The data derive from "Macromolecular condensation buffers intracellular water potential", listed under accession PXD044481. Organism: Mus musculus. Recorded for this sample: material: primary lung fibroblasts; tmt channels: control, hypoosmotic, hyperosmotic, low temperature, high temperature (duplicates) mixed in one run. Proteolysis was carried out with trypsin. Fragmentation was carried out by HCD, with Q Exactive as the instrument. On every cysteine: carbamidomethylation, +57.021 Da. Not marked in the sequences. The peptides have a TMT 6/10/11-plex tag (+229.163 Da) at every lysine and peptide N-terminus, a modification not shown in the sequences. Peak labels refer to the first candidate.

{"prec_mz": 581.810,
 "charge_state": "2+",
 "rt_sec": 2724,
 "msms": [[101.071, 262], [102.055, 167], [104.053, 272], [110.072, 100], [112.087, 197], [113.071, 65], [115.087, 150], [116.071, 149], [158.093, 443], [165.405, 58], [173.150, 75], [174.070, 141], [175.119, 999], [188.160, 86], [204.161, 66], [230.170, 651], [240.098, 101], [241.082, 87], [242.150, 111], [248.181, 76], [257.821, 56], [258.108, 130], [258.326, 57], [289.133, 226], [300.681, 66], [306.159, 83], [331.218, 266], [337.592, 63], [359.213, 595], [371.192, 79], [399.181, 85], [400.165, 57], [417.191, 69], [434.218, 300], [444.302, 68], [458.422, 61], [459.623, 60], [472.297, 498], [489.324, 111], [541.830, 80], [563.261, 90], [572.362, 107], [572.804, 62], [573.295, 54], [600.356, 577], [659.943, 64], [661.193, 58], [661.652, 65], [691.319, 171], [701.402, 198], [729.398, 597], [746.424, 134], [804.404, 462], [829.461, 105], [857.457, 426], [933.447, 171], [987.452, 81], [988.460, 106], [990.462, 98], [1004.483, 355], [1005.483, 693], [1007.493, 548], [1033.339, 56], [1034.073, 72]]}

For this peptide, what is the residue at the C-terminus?
Residue: arginine (R).

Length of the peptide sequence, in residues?
Its length is 7 residues.

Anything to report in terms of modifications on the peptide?
No.

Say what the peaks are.
ion	m/z
y1	175.119
tag ion	230.170
b4	729.398
b1	359.213
b3	600.356
b2	472.297
y6	804.404
y1-NH3	158.093
b5	857.457
y3	434.218
Imm-M	104.053
a1	331.218
Imm-Q	101.071
y2-NH3	289.133
a4	701.402
Imm-R-NH3	112.087
y5	691.319
Imm-E	102.055
internal QE	258.108
internal LQ	242.150
a3	572.362
a5	829.461
internal QE-H2O	240.098
y4	563.261
y2	306.159
internal LQE	371.192
y3-NH3	417.191
a2	444.302
precursor-H2O++	572.804
precursor-NH3++	573.295

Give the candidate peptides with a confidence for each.
ELQEQMR, firm